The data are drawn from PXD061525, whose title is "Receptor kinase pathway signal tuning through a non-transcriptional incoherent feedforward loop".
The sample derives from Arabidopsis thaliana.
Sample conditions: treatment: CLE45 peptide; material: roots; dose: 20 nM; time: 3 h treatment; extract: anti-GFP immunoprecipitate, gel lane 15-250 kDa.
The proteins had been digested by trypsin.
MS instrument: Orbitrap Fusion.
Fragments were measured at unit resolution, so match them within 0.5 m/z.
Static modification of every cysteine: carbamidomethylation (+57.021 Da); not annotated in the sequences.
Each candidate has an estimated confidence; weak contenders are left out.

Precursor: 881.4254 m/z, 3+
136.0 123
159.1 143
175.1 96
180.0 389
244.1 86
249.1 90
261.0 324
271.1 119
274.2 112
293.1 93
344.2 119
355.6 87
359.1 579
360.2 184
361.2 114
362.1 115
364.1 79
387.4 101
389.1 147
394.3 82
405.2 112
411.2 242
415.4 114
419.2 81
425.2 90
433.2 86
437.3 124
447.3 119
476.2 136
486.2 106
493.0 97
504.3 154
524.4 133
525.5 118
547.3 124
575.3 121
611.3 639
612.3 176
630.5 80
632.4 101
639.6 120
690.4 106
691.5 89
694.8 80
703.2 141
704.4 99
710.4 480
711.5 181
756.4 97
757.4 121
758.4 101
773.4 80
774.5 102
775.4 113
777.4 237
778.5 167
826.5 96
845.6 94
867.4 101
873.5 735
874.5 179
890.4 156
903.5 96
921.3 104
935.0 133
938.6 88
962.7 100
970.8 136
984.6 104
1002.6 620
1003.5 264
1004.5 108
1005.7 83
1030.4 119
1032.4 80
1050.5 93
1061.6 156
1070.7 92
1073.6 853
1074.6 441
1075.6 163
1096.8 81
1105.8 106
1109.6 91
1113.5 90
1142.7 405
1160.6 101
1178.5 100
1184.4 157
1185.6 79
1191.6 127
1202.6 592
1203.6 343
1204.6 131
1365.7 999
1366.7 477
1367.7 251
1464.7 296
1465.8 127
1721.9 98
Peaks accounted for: 175.1 (y1 +R); 274.2 (y2 +V); 411.2 (y3 +H); 524.4 (y4 +L); 611.3 (y5 +S); 710.4 (y6 +V); 873.5 (y7 +Y); 437.3 (y7(2+)); 1002.6 (y8 +E); 1073.6 (y9 +A); 1202.6 (y10 +E); 1365.7 (y11 +Y); 1464.7 (y12 +V); 1721.9 (y14 +EQ); 935.0 (y15(2+) +M[Oxidation]); 970.8 (y16(2+) +A); 1105.8 (y19(2+) +AQA); 1191.6 (y21(2+) +TA); 261.0 (b2 +LM[Oxidation]); 362.1 (b3 +T); 433.2 (b4 +A); 504.3 (b5 +A); 632.4 (b6 +Q); 774.5 (b8 +AA); 1050.5 (b10 +M[Oxidation]E); 1178.5 (b11 +Q); 639.6 (b12(2+) +V); 486.2 (b5-H2O); 756.4 (b8-H2O); 757.4 (b8-NH3); 1032.4 (b10-H2O); 630.5 (b12-H2O(2+)); 405.2 (a4); 476.2 (a5); 136.0 (imm(Y)); 612.3 (y5+i); 711.5 (y6+i); 874.5 (y7+i); 1003.5 (y8+i); 1074.6 (y9+i); 1203.6 (y10+i); 1366.7 (y11+i); 1465.8 (y12+i)
Call: LM[Oxidation]TAAQAAM[Oxidation]EQVYEAEYVSLHVR (prob. 0.99)
Mods: oxidation on M2 and oxidation on M9
Monoisotopic mass: 2641.2516 Da
Error: +1.0 ppm
Share of listed intensity explained: 59%
Cleavages seen: 21 of 22